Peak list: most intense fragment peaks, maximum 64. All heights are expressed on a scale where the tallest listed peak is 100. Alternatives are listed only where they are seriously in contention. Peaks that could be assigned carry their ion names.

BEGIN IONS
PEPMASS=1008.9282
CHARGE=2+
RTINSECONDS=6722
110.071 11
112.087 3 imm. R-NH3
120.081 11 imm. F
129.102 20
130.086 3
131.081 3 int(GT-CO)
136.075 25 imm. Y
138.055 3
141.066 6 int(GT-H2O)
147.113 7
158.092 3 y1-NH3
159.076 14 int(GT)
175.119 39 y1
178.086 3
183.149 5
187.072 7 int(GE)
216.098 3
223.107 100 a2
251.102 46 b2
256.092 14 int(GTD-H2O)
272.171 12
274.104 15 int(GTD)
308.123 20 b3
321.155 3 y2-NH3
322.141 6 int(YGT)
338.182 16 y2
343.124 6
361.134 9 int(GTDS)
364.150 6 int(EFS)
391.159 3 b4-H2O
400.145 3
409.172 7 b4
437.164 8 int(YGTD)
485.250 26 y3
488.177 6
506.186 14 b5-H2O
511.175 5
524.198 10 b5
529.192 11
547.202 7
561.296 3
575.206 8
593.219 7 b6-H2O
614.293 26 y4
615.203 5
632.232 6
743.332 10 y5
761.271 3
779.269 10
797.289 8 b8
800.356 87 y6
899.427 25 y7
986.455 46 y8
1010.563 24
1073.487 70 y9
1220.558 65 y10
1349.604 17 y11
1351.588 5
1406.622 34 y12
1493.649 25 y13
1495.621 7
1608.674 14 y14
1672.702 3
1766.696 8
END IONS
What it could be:
1. SYGTDSGEFSSVGEEFYR	almost certain
Modifications: none
Molecular formula: C88H121N21O34
Theoretical neutral mass: 2015.8385 Da
Bond coverage: 16 of 17
Protein match: Spartin (SPART, Q8N0X7)
Protein positions: 186-203
Organism: Homo sapiens
Stretches of unproven order: S1-Y2

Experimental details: Sample organism: Homo sapiens. Recorded for this sample: strain: primary erythroid progenitor (CFU-E) cells; material: whole cell lysate; clinical group: healthy donor; treatment: unstimulated, growth factor deprived; method: label-free LC-MS/MS, Q Exactive. Acquired with HCD fragmentation.